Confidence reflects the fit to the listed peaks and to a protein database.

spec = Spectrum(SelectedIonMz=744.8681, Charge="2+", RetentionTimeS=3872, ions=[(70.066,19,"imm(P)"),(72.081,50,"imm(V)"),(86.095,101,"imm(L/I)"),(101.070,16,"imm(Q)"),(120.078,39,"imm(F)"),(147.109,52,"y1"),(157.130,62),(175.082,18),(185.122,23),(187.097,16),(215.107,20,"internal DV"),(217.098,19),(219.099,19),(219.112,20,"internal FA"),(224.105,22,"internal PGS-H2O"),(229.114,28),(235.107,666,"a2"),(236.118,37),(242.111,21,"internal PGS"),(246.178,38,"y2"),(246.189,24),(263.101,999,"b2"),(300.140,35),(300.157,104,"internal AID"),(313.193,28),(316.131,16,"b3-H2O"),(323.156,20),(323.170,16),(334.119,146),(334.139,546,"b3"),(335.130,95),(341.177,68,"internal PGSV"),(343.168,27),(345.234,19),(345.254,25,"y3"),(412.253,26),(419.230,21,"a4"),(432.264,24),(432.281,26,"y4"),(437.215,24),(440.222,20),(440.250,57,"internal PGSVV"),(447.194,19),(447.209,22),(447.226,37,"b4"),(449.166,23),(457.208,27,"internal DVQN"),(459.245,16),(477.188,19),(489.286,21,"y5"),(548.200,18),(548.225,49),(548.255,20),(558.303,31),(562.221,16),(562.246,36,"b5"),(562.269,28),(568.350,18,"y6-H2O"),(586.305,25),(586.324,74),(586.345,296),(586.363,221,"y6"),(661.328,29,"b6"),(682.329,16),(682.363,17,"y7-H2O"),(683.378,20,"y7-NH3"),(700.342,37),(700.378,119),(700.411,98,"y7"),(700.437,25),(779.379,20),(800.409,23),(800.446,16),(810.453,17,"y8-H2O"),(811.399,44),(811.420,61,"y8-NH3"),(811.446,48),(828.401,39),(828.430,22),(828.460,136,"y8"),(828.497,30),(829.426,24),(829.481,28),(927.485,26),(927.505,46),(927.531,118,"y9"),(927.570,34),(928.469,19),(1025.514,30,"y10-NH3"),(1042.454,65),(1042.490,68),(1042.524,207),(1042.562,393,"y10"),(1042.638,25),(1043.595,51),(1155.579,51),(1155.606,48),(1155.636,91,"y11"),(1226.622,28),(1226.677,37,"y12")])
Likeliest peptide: DFAIDVQNPGSVVK [confident, 99%]
Modified residues: none
Calculated monoisotopic mass: 1487.7620 Da
Error: -27.1 ppm
Share of listed intensity explained: 63%
Bonds covered: 12 of 13
Order not fixed by the main ion series: D1-F2

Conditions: The study characterizes membrane vesicles shed by Lactobacillus species and compares the protein content of purified vesicles with that of the producing cell pellets. Vesicles and pellets were harvested at 60 h from anaerobic MRS cultures in biological triplicate and analysed by shotgun proteomics. Cells removed by repeated centrifugation and 0.45 µm filtration; vesicles pelleted by ultracentrifugation. Pellets lysed by pressure in n-propanol/ammonium bicarbonate; pressure-cycling trypsin digestion; C18 nano-LC 180 min gradient, TripleTOF 5600 data-dependent MS/MS. Sample details: organism: Lactobacillus reuteri; strain: ATCC 23272; material: cell pellet; time: 60 h growth; medium: MRS broth, anaerobic. The peptides result from digestion with trypsin. The instrument was TripleTOF 5600.